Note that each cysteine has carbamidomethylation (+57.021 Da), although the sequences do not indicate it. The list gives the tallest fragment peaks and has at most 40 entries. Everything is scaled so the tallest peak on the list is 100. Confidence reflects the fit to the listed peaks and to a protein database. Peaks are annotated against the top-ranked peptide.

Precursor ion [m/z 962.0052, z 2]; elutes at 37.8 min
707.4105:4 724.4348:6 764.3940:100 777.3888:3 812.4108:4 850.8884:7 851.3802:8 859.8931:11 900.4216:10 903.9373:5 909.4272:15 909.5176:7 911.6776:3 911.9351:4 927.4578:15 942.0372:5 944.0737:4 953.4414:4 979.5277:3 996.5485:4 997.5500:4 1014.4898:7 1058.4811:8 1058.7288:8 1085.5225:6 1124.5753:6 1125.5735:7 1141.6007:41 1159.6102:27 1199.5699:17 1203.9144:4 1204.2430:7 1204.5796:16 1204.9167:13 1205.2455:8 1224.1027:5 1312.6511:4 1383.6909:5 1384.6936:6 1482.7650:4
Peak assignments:
y_7: 764.3940
b_11-18: 1141.6007
b_11: 1159.6102
y_11: 1199.5699
y_8: 927.4578
b_9: 909.5176
y_9: 1014.4898
b_7: 724.4348
y_13 M+1: 1384.6936
y_10: 1085.5225
y_13: 1383.6909
y_12: 1312.6511
b_10 M+1: 997.5500
b_7-17: 707.4105
b_10: 996.5485
b_14: 1482.7650
b_10-17: 979.5277
Suggested sequence: NLNVVAINASYPPETIAH
Confidence: 0.90
Also possible: none close
PTMs: none; Monoisotopic mass: 1921.9898 Da; Mass error: +3.2 ppm; Explained intensity: 61%; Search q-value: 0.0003; Source protein: Glyceraldehyde-3-phosphate dehydrogenase 2 (gapA2, P64180); Taxon: Staphylococcus aureus; Observed mass: 1921.996 Da

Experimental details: The material is from Staphylococcus aureus. Proteins were digested with trypsin. The fragmentation method was CID, and the measurements were made on LTQ Orbitrap.